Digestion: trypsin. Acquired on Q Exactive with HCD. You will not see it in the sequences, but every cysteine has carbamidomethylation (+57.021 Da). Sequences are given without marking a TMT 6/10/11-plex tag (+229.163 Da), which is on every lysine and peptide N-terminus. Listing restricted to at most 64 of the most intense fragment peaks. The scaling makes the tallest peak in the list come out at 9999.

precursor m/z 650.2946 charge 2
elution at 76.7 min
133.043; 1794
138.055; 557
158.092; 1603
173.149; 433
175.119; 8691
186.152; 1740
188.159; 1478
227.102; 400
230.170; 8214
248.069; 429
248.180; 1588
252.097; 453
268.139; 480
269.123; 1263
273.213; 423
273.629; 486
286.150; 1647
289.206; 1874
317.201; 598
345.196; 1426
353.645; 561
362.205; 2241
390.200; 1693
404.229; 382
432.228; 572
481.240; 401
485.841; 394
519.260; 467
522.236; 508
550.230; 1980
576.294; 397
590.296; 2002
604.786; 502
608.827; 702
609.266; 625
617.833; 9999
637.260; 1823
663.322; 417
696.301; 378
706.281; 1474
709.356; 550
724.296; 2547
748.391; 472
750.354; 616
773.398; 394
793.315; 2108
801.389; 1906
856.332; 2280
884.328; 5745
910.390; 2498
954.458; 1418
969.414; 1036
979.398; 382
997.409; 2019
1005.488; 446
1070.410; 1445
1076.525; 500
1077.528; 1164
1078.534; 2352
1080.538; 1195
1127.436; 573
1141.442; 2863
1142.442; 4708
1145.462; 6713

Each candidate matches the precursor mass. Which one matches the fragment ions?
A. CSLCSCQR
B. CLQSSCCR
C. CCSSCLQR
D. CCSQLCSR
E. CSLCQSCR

C, which is CCSSCLQR. Matches (b and y ions) = 6 for A, 3 for B, 11 for C, 8 for D and 5 for E.

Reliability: near certain, 99%
Interpreted peaks: {"175.119": "y1", "230.170": "intact tag", "884.328": "b5", "724.296": "b4", "910.390": "y7", "856.332": "a5", "362.205": "a1", "997.409": "b6", "550.230": "b2", "637.260": "b3", "133.043": "imm C(cam)", "390.200": "b1", "286.150": "y2-NH3", "158.092": "y1-NH3", "706.281": "b4-H2O", "969.414": "a6", "609.266": "a3", "750.354": "y6", "522.236": "a2", "663.322": "y5", "576.294": "y4", "979.398": "b6-H2O", "696.301": "a4"}
Probably mixed in: DSSAPGGPPER, 2+, precursor 649.83. Ions: b2 432.228, b3 519.260, b4 590.296, b7 801.389, y10 954.458